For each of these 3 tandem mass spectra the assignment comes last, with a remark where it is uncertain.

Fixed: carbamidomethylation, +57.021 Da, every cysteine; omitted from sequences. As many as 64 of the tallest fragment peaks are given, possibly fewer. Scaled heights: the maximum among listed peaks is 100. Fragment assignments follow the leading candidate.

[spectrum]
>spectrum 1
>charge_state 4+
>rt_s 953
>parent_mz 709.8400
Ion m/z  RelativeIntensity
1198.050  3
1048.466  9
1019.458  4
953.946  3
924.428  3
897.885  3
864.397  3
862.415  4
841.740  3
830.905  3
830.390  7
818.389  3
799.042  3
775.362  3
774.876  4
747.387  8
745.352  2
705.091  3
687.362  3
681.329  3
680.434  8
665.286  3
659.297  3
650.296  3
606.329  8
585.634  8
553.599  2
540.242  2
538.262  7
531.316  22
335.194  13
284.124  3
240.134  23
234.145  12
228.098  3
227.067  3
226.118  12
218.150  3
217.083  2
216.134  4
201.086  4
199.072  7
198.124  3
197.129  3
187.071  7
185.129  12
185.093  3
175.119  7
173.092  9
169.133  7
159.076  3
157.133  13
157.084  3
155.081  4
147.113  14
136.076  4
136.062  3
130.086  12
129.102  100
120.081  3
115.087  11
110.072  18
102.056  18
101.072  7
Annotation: y1 +K (147.11); y2 +S (234.15); y3 +T (335.19); y5 +PV (531.32); y7 +SE (747.39); y8 +D (862.42); y10 +GE (1048.47); y14(2+) (774.88); y22(2+) (1198.05); y22(3+) (799.04); y23(3+) +K (841.74); b2 +IA (185.13); b7 (687.36); b15(2+) (830.91); y1-H2O (129.10); y1-NH3 (130.09); y2-H2O (216.13); y15-H2O(2+) (830.39); a2 (157.13); imm. E (102.06)
First choice: IAEKGSTIETEQ(deam)KEDKGEDSEPVTSK, probability 55% / IAEKGSTIETEQKEDKGEDSEPVTSK with an M+1 precursor, probability 35%
A deamidated peptide is hard to tell from a heavier isotope of the unmodified one.

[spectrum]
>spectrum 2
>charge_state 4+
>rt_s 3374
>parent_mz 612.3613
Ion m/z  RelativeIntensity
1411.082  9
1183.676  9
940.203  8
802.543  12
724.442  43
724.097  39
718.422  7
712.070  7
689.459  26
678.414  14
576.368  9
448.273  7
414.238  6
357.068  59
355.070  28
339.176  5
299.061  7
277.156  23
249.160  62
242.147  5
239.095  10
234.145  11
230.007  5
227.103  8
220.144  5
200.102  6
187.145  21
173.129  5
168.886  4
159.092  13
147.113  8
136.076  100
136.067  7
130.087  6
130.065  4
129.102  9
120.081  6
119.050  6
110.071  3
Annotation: y1 +K (147.11); y2 +S (234.15); y4 +LT (448.27); y5 +K (576.37); y6 +I (689.46); y7 +L (802.54); y18(3+) (724.10); b2 +YL (277.16); y1-H2O (129.10); y1-NH3 (130.09); a2 (249.16); imm. Y (136.08)
First choice: YLINNRLITTQQWLIKLTSK, probability 90%
Mass error: +2.2 ppm
Backbone bonds with an ion: 7 of 19
Order not shown by the fragments: Y1-L2, I3-W13, L17-T18

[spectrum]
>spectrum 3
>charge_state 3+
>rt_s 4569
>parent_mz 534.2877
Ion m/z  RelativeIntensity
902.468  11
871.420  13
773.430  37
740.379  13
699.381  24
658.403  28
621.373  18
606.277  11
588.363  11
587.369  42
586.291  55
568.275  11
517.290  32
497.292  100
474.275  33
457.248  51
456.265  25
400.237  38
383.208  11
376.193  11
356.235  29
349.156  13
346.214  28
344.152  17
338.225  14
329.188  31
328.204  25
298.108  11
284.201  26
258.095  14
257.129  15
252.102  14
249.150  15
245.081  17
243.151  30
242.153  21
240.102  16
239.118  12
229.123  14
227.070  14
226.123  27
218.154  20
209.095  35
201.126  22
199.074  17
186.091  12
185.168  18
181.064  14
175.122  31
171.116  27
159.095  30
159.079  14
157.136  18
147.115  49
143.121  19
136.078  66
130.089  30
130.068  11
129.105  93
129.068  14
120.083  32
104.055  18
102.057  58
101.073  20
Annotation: y1 +K (147.12); y2 +A (218.15); y3 +Q (346.21); y4 +Q (474.28); y6 +AL (658.40); y7 +D (773.43); y8 +E (902.47); b2 +NK (243.15); b3 +L (356.24); y1-H2O (129.11); y1-NH3 (130.09); y2-NH3 (201.13); y3-H2O (328.20); y3-NH3 (329.19); y4-H2O (456.27); y4-NH3 (457.25); b2-NH3 (226.12); b3-H2O (338.23); imm. Q (101.07); imm. E (102.06)
First choice: NKLNDLEDALQQAK with an M+1 precursor, probability 90%
Backbone bonds with an ion: 9 of 13
Order not shown by the fragments: N1-K2, N4-L6, A9-L10

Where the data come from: Sample origin: Homo sapiens. Digest: trypsin. MS2 fragmentation method: HCD.